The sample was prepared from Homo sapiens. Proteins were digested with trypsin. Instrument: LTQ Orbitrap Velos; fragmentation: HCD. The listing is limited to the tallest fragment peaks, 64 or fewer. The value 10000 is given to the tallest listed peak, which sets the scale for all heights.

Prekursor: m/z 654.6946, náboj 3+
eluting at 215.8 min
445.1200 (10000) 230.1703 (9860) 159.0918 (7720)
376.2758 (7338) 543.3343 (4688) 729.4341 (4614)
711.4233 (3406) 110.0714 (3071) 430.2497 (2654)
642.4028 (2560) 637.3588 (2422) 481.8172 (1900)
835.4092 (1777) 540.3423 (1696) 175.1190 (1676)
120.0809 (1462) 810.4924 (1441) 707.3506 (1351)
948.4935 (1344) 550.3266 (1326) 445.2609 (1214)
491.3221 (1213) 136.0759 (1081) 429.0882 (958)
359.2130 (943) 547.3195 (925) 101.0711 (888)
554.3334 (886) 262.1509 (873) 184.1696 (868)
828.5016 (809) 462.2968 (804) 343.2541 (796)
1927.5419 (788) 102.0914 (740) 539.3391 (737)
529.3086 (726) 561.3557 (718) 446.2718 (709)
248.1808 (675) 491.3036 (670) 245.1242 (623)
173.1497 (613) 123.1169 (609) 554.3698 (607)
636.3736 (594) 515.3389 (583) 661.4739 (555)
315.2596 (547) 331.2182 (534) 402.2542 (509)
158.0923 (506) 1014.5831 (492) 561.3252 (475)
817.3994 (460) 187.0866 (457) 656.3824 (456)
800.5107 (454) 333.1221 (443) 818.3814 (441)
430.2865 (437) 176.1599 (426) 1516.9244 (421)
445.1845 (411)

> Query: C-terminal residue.
Arginine, i.e. R.

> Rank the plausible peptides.
(+229.16)-EALVSVWLQC(+57.02)TAISR - near certain

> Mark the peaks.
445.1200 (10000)[n/a] 230.1703 (9860)[cleaved tag] 159.0918 (7720)[imm W]
376.2758 (7338)[n/a] 543.3343 (4688)[b3] 729.4341 (4614)[b5]
711.4233 (3406)[b5-18] 110.0714 (3071)[n/a] 430.2497 (2654)[b2]
642.4028 (2560)[b4] 637.3588 (2422)[n/a] 481.8172 (1900)[n/a]
835.4092 (1777)[y7] 540.3423 (1696)[n/a] 175.1190 (1676)[y1]
120.0809 (1462)[n/a] 810.4924 (1441)[b6-18] 707.3506 (1351)[y6]
948.4935 (1344)[y8] 550.3266 (1326)[n/a] 445.2609 (1214)[n/a]
491.3221 (1213)[n/a] 136.0759 (1081)[n/a] 429.0882 (958)[n/a]
359.2130 (943)[b1] 547.3195 (925)[y5] 101.0711 (888)[imm Q]
554.3334 (886)[n/a] 262.1509 (873)[y2] 184.1696 (868)[n/a]
828.5016 (809)[b6] 462.2968 (804)[n/a] 343.2541 (796)[n/a]
1927.5419 (788)[n/a] 102.0914 (740)[n/a] 539.3391 (737)[n/a]
529.3086 (726)[y5-18] 561.3557 (718)[n/a] 446.2718 (709)[y4]
248.1808 (675)[n/a] 491.3036 (670)[n/a] 245.1242 (623)[y2-17]
173.1497 (613)[n/a] 123.1169 (609)[n/a] 554.3698 (607)[n/a]
636.3736 (594)[n/a] 515.3389 (583)[a3] 661.4739 (555)[n/a]
315.2596 (547)[n/a] 331.2182 (534)[a1] 402.2542 (509)[a2]
158.0923 (506)[y1-17] 1014.5831 (492)[b7] 561.3252 (475)[n/a]
817.3994 (460)[y7-18] 187.0866 (457)[n/a] 656.3824 (456)[n/a]
800.5107 (454)[a6] 333.1221 (443)[int C(+57.02)TA] 818.3814 (441)[y7-17]
430.2865 (437)[n/a] 176.1599 (426)[n/a] 1516.9244 (421)[n/a]
445.1845 (411)[n/a]

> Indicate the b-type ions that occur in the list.
b1, b2, b3, b4, b5, b6 and b7.

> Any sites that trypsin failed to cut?
None were missed.